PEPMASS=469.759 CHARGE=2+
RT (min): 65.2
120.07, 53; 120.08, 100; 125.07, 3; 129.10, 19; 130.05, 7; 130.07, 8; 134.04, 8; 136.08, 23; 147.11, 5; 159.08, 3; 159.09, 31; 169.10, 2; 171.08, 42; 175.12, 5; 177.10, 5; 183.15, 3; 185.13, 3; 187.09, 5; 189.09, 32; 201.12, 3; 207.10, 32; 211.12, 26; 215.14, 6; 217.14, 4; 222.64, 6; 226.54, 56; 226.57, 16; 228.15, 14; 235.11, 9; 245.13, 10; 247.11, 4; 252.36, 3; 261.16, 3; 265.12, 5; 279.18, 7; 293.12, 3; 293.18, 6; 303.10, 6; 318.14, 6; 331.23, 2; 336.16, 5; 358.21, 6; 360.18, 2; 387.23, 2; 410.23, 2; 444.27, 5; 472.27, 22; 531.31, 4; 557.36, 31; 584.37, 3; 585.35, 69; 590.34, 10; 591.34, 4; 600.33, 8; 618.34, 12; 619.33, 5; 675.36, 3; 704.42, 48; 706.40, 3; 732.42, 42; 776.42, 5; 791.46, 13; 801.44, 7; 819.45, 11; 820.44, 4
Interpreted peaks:
120.07,y1
207.10,y2
228.15,b2
472.27,b4
585.35,b5
293.18,b5++
732.42,b6
819.45,b7
410.23,b7++
189.09,y2-H2O
336.16,y3-H2O
211.12,b2-NH3
801.44,b7-H2O
444.27,a4
557.36,a5
704.42,a6
791.46,a7
217.14,internal-PF-CO
235.11,internal-FS
245.13,internal-PF
261.16,internal-FL
358.21,internal-PFL
120.08,F immonium
Call: ARPFLFST, probability 0.95
Theoretical neutral mass: 937.5022 Da | Bonds covered: 5 of 7 | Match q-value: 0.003 | Protein: 8-amino-7-ketopelargonate synthase (Ferpe_1636, H9UDV1) | Residues: 266-273 | Precursor neutral mass: 937.503 Da | Cleavage: one end was not made by the enzyme | Stretches of unproven order: A1-R2, P3-F4

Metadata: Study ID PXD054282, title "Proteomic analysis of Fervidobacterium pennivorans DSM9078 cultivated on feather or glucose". Sampled organism(s): Fervidobacterium pennivorans DSM 9078. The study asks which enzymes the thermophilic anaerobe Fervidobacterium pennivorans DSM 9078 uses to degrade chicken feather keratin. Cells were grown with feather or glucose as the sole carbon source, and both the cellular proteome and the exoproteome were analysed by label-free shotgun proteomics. The sample: strain: DSM 9078; genome: CP003260. Peptides were generated by digestion with trypsin. Data acquired on Orbitrap Exploris 480.